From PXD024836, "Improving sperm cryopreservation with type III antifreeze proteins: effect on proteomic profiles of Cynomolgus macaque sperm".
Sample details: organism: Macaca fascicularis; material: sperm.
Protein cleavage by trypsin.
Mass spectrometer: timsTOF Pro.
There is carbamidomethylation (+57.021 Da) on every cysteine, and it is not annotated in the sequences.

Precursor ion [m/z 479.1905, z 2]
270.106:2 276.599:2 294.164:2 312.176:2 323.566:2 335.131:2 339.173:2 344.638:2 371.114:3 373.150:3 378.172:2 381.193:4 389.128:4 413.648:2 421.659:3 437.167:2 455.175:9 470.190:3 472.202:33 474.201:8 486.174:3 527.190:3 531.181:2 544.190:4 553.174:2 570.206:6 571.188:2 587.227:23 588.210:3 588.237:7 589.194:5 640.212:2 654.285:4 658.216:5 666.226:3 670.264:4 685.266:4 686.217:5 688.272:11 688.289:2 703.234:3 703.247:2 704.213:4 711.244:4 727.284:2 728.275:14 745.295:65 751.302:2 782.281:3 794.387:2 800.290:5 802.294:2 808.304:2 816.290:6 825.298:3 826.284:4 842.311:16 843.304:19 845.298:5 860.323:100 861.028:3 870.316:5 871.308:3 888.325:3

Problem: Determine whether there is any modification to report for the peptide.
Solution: Nope.

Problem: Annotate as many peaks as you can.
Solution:
  312.18 y2
  472.20 y3
  587.23 y4
  688.29 y5
  344.64 y5^2+
  745.30 y6
  373.15 y6^2+
  860.32 y7
  270.11 b3
  486.17 b5
  294.16 y2-H2O
  455.18 y3-NH3
  570.21 y4-NH3
  670.26 y5-H2O
  727.28 y6-H2O
  728.28 y6-NH3
  842.31 y7-H2O
  843.30 y7-NH3
  421.66 y7-H2O^2+
  470.19 p-H2O^2+
  389.13 DGTD internal

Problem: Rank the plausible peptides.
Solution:
1. PDGTDCHR 99%

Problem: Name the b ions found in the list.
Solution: b3 and b5.

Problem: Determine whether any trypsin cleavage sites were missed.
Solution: None were missed.